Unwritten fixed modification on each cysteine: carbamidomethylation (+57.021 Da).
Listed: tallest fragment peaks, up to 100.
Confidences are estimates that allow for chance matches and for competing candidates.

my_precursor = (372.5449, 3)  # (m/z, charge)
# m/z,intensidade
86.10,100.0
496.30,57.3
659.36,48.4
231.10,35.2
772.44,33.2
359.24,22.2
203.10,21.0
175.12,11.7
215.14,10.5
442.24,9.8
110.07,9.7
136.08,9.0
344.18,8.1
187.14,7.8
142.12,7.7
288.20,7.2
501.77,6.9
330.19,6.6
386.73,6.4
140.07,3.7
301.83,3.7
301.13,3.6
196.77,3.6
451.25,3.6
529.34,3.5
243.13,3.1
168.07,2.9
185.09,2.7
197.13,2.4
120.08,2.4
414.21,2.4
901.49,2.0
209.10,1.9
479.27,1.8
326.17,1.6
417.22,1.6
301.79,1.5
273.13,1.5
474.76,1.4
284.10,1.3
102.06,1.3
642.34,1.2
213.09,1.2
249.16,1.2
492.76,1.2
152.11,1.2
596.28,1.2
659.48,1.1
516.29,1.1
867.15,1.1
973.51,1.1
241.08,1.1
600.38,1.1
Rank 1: ITELYHAIR
Confidence in the match: 99%
Theoretical neutral mass: 1114.6135 Da | Error: -0.6 ppm | Matched intensity: 91% | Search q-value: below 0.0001 | Source protein: Hemerythrin-like domain-containing protein (SMACR_12124, A0A8S8ZZ56) | Taxon: Sordaria macrospora | Specificity: one end was not made by the enzyme | Residues the ladder does not order: none
Annotation:
  86.10 immonium L/I
  102.06 immonium E
  110.07 immonium H
  136.08 immonium Y
  175.12 y1
  187.14 a2
  197.13 b2-H2O
  203.10 int. TE-CO
  209.10 int. HA
  213.09 int. TE-H2O
  215.14 b2
  231.10 int. TE
  243.13 int. EL
  273.13 int. YH-CO
  288.20 y2
  301.13 int. YH
  326.17 b3-H2O
  330.19 y5 2+
  344.18 b3
  359.24 y3
  386.73 y6 2+
  414.21 int. LYH
  442.24 y7-H2O 2+
  451.25 y7 2+
  479.27 y4-NH3
  492.76 y8-H2O 2+
  496.30 y4
  501.77 y8 2+
  642.34 y5-NH3
  659.36 y5
  772.44 y6
  901.49 y7

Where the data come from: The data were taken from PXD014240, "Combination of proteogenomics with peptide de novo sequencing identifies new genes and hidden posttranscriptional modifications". Taxon: Sordaria macrospora. Conditions of this sample: strain: R19027 (wild type); genotype: wild type; genome: PRJNA391581; material: mycelium; time: 7 days; medium: BMM liquid medium; method: trypsin digestion, pH 8. The protein sample was treated with trypsin for digestion.